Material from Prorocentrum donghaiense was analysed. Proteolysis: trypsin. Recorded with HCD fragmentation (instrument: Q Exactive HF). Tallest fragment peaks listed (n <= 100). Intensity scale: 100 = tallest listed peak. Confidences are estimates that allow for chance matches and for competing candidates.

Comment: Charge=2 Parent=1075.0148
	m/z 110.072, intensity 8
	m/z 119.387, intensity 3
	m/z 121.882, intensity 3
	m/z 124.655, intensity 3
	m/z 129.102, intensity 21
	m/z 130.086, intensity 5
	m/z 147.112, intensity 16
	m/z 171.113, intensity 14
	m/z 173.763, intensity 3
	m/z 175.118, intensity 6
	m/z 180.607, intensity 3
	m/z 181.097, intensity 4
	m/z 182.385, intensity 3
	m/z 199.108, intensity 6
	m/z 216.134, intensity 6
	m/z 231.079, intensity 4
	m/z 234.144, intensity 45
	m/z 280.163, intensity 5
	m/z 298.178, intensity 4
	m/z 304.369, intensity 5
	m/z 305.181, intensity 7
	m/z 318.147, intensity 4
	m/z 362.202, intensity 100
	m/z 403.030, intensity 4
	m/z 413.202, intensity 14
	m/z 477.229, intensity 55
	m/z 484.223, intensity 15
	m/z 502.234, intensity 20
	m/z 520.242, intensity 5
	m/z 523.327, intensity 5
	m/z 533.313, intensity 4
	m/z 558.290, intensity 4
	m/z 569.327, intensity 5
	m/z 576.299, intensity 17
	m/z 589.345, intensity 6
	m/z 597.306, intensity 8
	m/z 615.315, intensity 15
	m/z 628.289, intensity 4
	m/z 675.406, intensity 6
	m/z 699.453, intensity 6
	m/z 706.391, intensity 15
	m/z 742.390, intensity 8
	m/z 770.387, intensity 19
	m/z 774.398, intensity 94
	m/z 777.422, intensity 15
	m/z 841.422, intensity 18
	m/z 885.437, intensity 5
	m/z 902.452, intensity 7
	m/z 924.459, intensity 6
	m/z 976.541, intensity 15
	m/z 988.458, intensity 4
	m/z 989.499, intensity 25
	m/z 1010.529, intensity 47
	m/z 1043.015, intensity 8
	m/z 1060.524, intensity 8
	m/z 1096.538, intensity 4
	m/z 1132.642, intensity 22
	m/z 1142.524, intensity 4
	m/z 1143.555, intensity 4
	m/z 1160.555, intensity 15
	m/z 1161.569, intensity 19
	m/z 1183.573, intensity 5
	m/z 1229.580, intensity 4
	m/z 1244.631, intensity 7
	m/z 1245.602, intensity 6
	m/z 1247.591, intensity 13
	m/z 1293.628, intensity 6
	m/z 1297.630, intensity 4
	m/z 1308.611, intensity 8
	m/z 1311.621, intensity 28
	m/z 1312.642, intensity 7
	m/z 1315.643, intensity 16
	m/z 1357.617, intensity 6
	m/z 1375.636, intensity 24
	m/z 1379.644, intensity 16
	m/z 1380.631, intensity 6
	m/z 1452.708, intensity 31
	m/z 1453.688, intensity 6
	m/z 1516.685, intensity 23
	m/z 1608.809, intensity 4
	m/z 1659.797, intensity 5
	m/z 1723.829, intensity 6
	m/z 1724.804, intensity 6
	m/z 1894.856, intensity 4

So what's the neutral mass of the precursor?
That works out to 2148.015 Da: (m/z − 1.00728) × 2.

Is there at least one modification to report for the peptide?
Yes, oxidation on M3 and oxidation on M9.

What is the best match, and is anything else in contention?
GLM(+15.99)TTIHAM(+15.99)TASQPTVDGASK (confidence 99%)

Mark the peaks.
110.072 H immonium, 129.102 y1-H2O, 130.086 y1-NH3, 147.112 y1, 171.113 b2, 181.097 int. PT-H2O, 199.108 int. PT, 216.134 y2-H2O, 234.144 y2, 280.163 int. PTV-H2O, 298.178 int. PTV, 305.181 y3, 318.147 b3, 362.202 y4, 413.202 int. PTVD, 477.229 y5, 502.234 b5-H2O, 520.242 b5, 558.290 y6-H2O, 569.327 b6-CH4SO, 576.299 y6, 615.315 b6-H2O, 706.391 b7-CH4SO, 742.390 a7, 770.387 b7, 774.398 y8, 777.422 b8-CH4SO, 841.422 b8, 885.437 y9-NH3, 902.452 y9, 924.459 b9-CH4SO, 988.458 b9, 989.499 y10, 1043.015 precursor-CH4SO^2, 1060.524 y11, 1096.538 b11-CH4SO, 1142.524 b11-H2O, 1143.555 y12-H2O, 1160.555 b11, 1161.569 y12, 1183.573 b12-CH4SO, 1229.580 b12-H2O, 1247.591 b12, 1308.611 y13, 1315.643 y14-CH4SO, 1357.617 b13-H2O, 1375.636 b13, 1379.644 y14, 1452.708 y15-CH4SO, 1516.685 y15, 1608.809 b16-CH4SO, 1723.829 b17-CH4SO